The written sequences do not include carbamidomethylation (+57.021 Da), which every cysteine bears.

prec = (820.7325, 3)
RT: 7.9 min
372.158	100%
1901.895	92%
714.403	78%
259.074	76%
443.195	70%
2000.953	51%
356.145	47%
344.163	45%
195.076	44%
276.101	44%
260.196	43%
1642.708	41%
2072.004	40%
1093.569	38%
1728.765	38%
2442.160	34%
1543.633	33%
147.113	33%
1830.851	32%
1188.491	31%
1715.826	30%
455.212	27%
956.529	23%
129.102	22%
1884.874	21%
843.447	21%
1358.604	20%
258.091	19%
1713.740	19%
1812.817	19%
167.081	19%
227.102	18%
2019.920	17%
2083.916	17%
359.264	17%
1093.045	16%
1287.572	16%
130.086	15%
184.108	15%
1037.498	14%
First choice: QM[+15.9949]IAVADENQNHHLEPEEVLK (prob. 99%)
Theoretical neutral mass: 2459.1751 Da | Bonds covered: 12 of 20 | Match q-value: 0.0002 | Observed mass: 2459.176 Da | Order not shown by the fragments: Q1-M2, E8-H13, P16-E18
Peak assignments:
372.158	100% "b3-NH3"
1901.895	92% "y16"
714.403	78% "y6"
259.074	76% "b2-NH3"
443.195	70% "b4-NH3"
2000.953	51% "y17"
356.145	47% "int. EPE"
344.163	45% "unassigned"
195.076	44% "unassigned"
276.101	44% "b2"
260.196	43% "y2"
1642.708	41% "unassigned"
2072.004	40% "y18"
1093.569	38% "unassigned"
1728.765	38% "b15-H2O"
2442.160	34% "unassigned"
1543.633	33% "unassigned"
147.113	33% "y1"
1830.851	32% "y15"
1188.491	31% "unassigned"
1715.826	30% "y14"
455.212	27% "int. PEEV"
956.529	23% "y8"
129.102	22% "y1-H2O"
1884.874	21% "y16-NH3"
843.447	21% "y7"
1358.604	20% "unassigned"
258.091	19% "b2-H2O"
1713.740	19% "unassigned"
1812.817	19% "unassigned"
167.081	19% "unassigned"
227.102	18% "int. EP"
2019.920	17% "unassigned"
2083.916	17% "b18-H2O"
359.264	17% "y3"
1093.045	16% "y19++"
1287.572	16% "unassigned"
130.086	15% "y1-NH3"
184.108	15% "unassigned"
1037.498	14% "unassigned"

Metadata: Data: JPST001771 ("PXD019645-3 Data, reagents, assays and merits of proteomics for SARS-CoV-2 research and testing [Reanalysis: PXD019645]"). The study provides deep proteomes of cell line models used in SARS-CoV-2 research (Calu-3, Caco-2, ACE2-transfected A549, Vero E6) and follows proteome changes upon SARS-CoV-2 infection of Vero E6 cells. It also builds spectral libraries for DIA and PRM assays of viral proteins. Experimental condition: material: cells. The enzyme used for digestion was trypsin. Measured on Orbitrap Fusion Lumos.